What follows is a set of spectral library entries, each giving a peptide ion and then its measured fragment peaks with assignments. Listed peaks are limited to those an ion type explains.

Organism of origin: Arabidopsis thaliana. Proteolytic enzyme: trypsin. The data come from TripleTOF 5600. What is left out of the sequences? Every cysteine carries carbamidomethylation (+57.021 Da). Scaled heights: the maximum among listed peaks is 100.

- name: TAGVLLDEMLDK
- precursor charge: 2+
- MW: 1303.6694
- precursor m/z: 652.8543
Peak m/z  Intensity  assignment
129.103  14  y1-H2O
173.090  18  b2
230.111  18  b3
329.184  25  b4
635.306  21  y5
750.345  29  y6
863.424  50  y7
976.511  100  y8
1043.543  11  b10
1132.598  68  y10
1203.659  7  y11
END
How sure: very strong, 99%

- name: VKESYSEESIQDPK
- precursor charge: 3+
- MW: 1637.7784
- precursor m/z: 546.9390
Peak m/z  Intensity  assignment
136.076  16  immonium Y
227.138  10  y2-NH3
244.168  84  y2
359.192  10  y3
426.226  9  b4-H2O
467.175  9  int ESYS
469.247  16  y4-H2O
487.255  44  y4
600.346  23  y5
607.299  30  b5
687.363  100  y6
694.337  42  b6
706.307  12  y12(2+)
798.388  11  y7-H2O
816.409  46  y7
823.383  30  b7
927.456  9  y8-H2O
945.463  24  y8
952.438  10  b8
1014.484  7  y9-H2O
1021.446  9  b9-H2O
1032.478  7  y9
1152.533  9  b10
1262.568  18  b11-H2O
END
How sure: very strong, 99%